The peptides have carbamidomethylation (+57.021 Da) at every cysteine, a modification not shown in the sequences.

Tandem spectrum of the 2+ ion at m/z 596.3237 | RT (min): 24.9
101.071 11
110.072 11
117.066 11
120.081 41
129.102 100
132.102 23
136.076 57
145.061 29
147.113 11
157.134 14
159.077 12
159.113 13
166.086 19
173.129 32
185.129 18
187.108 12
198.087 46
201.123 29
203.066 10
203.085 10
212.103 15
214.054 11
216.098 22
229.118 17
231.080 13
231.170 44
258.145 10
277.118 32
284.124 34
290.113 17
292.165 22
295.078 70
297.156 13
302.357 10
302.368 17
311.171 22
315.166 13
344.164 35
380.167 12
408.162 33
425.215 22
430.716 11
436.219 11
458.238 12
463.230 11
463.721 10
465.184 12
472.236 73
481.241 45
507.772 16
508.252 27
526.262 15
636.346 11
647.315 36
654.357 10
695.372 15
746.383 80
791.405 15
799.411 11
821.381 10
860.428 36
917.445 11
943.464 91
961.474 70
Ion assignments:
- b9-H2O, 943.46
- b7, 746.38
- b9-H2O++, 472.24
- b9, 961.47
- immonium Y, 136.08
- b9++, 481.24
- y2, 231.17
- b8, 860.43
- b6, 647.32
- b2, 145.06
- y1, 132.10
- int(PNV), 311.17
- int(PNVN), 425.22
- b3-H2O, 290.11
- int(PNVNT), 526.26
- int(VNT-H2O), 297.16
- int(VNT), 315.17
- b4, 436.22
- a2, 117.07
- b8++, 430.72
First choice: GSYKPNVNTVL, confident
Modifications: none; Elemental formula: C53H86N14O17; Share of listed intensity explained: 44%; Backbone bonds with an ion: 7 of 10; Measured neutral mass: 1190.633 Da; Specificity: one end was not made by the enzyme

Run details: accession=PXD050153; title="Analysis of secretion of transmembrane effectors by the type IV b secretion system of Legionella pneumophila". The origin of the sample is Legionella pneumophila. Proteolysis: trypsin. Spectra from Q Exactive, fragmentation method HCD.